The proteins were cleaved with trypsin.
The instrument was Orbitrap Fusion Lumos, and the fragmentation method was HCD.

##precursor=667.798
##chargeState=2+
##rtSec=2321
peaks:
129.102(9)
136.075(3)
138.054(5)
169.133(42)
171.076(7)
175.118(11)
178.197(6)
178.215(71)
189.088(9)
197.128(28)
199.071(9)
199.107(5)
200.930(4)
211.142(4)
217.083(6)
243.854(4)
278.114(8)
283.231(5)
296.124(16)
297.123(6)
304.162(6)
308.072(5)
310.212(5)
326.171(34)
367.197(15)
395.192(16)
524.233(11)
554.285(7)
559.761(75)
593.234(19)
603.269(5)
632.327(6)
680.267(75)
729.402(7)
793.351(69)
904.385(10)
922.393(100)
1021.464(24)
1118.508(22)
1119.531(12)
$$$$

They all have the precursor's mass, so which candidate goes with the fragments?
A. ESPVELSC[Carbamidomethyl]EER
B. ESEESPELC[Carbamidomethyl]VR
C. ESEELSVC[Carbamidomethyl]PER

A

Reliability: 99%
Explained peaks:
  169.133 PV-28 internal
  175.118 y(1)
  189.088 a(2)
  197.128 PV internal
  199.071 b(2)-18
  217.083 b(2)
  296.124 b(3)-18
  304.162 y(2)
  326.171 PVE internal
  395.192 b(4)-18
  524.233 b(5)-18
  559.761 y(9)^2
  593.234 y(4)
  680.267 y(5)
  793.351 y(6)
  904.385 y(7)-18
  922.393 y(7)
  1021.464 y(8)
  1118.508 y(9)